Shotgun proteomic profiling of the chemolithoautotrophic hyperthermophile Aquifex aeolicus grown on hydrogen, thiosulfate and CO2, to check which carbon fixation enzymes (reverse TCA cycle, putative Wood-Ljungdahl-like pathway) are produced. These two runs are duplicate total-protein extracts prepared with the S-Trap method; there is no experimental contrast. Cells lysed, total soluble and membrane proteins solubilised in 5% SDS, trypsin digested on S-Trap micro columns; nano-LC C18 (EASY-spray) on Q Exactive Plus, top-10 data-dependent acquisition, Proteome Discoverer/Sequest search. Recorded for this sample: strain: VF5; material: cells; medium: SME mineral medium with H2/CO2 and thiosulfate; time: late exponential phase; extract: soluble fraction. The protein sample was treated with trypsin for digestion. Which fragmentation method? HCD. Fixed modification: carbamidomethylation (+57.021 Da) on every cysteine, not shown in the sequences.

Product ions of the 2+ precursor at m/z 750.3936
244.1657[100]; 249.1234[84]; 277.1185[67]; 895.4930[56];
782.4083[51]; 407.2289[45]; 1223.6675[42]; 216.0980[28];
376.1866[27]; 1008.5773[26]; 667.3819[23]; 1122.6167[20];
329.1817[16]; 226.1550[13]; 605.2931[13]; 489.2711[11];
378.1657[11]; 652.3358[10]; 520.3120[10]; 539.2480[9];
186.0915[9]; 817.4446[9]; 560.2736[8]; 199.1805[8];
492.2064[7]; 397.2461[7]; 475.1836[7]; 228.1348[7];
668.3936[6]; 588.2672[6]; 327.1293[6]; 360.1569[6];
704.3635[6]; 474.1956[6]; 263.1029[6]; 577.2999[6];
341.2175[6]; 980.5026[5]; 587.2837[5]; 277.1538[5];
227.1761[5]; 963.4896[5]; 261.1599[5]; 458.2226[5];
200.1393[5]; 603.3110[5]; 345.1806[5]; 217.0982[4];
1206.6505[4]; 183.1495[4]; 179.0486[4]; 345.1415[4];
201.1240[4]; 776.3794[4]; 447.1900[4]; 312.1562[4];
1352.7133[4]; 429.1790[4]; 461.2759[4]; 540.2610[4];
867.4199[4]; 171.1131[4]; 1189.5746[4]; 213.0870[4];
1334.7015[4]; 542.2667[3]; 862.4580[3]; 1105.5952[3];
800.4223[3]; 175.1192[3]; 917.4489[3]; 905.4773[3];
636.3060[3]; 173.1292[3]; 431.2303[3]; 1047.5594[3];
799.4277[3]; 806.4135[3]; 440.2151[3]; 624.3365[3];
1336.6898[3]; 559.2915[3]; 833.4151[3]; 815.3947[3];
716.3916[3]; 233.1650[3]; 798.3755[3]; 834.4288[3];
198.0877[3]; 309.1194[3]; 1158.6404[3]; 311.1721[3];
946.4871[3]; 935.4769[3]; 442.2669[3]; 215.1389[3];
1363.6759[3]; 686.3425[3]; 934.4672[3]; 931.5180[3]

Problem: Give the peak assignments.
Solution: y2 (244.1657), y3 (407.2289), y4 (520.3120), y5 (667.3819), y6 (782.4083), y7 (895.4930), y8 (1008.5773), y9 (1122.6167), y10 (1223.6675), y11 (1352.7133), b2 (277.1185), b3 (378.1657), b4 (492.2064), b5 (605.2931), y2-H2O (226.1550), y9-NH3 (1105.5952), y10-NH3 (1206.6505), y11-H2O (1334.7015), b3-H2O (360.1569), b4-H2O (474.1956), b4-NH3 (475.1836), b5-H2O (587.2837), b5-NH3 (588.2672), b7-H2O (815.3947), a2 (249.1234), a5 (577.2999), int TN-H2O (198.0877), int LI-CO (199.1805), int NL-CO (200.1393), int TN (216.0980), int LI (227.1761), int NL (228.1348), int FL-CO (233.1650), int FL (261.1599), int DF (263.1029), int LY (277.1538), int TNL-H2O (311.1721), int ETN-H2O (327.1293), int TNL (329.1817), int NLI (341.2175), int ETN (345.1415), int IDF (376.1866), int TNLI (442.2669), int ETNL (458.2226), int LIDF (489.2711), int DFLY (539.2480)

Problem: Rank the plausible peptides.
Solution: FETNLIDFLYPK [0.99]

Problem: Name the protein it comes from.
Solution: ATPase dynein-related AAA domain-containing protein (aq_2011, O67811), residues 330 to 341.